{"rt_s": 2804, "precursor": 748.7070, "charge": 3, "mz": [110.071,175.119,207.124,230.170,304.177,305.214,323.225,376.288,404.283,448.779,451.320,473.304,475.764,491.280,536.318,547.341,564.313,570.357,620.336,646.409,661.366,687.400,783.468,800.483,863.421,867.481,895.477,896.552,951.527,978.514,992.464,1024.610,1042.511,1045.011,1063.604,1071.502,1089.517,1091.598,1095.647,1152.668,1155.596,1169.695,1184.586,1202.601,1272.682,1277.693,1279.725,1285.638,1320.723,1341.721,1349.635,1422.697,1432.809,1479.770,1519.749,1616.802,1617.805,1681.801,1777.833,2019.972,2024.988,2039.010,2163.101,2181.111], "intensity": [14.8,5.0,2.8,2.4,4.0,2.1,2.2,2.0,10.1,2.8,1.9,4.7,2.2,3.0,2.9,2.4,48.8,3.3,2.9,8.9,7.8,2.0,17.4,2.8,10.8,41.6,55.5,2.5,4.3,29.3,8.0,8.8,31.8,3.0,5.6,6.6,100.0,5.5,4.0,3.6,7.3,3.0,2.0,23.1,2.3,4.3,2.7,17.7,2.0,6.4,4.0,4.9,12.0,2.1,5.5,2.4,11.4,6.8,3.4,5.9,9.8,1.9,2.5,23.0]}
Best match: (tmtpro)-VC(cam)PPHM(ox)LPEDGASLSSAR
Estimated probability: 99%
Other contenders: none found
Modified residues: a TMTpro tag on the N-terminus, carbamidomethylation on C2 and oxidation on M6; Elemental formula: C88[13C]7H155N25[15N]2O31S2; Monoisotopic mass: 2243.0999 Da; Explained intensity: 70%; Backbone bonds with an ion: 10 of 17; Protein: Mitochondrial fission factor (Mff, A0A0G2K2M2); Species: Rattus norvegicus
Ions assigned:
m/z 110.071: immonium H
m/z 175.119: y1
m/z 305.214: whole tag
m/z 376.288: a1
m/z 404.283: b1
m/z 536.318: a2
m/z 564.313: b2
m/z 620.336: y6
m/z 661.366: b3
m/z 863.421: y9
m/z 867.481: a5
m/z 895.477: b5
m/z 978.514: b6-CH4SO
m/z 992.464: y10
m/z 1042.511: b6
m/z 1071.502: y11-H2O
m/z 1089.517: y11
m/z 1091.598: b7-CH4SO
m/z 1155.596: b7
m/z 1184.586: y12-H2O
m/z 1202.601: y12
m/z 1285.638: y13-CH4SO
m/z 1349.635: y13
m/z 1422.697: y14-CH4SO
m/z 1519.749: y15-CH4SO
m/z 1616.802: y16-CH4SO

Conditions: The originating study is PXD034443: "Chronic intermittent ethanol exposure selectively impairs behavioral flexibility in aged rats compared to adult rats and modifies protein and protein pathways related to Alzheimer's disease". Organism(s): Rattus norvegicus. Conditions of this sample: material: hippocampus; time: young adult (8 weeks old at start); tmt mix: ethanol gavage and water gavage rats; fraction: 19. Digestion enzyme: trypsin. MS instrument: Q Exactive HF.